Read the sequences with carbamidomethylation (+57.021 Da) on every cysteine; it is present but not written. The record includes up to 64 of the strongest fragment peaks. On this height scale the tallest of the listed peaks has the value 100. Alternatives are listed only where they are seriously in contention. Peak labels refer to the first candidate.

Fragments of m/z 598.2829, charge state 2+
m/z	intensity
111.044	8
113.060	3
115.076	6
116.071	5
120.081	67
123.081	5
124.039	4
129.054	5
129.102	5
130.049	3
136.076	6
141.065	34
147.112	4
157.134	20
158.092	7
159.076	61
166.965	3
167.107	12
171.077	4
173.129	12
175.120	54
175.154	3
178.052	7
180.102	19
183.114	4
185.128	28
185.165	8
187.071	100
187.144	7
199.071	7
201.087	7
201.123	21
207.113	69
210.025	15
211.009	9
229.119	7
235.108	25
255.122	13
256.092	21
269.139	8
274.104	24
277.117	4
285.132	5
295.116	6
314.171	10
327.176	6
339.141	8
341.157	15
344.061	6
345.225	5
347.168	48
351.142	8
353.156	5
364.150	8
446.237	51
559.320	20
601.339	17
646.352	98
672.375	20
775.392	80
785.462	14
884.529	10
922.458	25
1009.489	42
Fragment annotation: y1 +R = 175.120, y3 +GD = 347.168, y4 +V = 446.237, y5 +L = 559.320, y6 +S = 646.352, y7 +E = 775.392, y8 +F = 922.458, y9 +S = 1009.489, b2 +GE = 187.071, b3 +S = 274.104, y1-17 = 158.092, b3-18 = 256.092, a2 = 159.076, internal SL-28 = 173.129, internal SL-18 = 183.114, internal SL = 201.123, internal SF-28 = 207.113, internal SF = 235.108, internal FE = 277.117, internal ESF = 364.150, immonium F = 120.081
Peptide call: GESFESLVGDR
Chance of being right: 0.99
Chemical formula: C50H78N14O20
Theoretical neutral mass: 1194.5517 Da
Precursor mass error: -0.4 ppm
Cleavages seen: 8 of 10
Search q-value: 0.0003
Neutral mass: 1194.551 Da
Residues the ladder does not order: G1-E2, G9-D10

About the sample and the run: The biological source of the sample is Synechococcus elongatus PCC 7942 = FACHB-805. Conditions of this sample: strain: PCC 7942; material: cells; genotype: sucrose export strain (CscB-SPS); extract: streptavidin-enriched biotinylated proteins; comparison: RpaA-APEX2 bait versus parent strain without fusion. Enzyme: trypsin. Data were collected on Q Exactive. These are deconvoluted peaks, so an ion of higher charge, the precursor included, can appear at its 1+ m/z.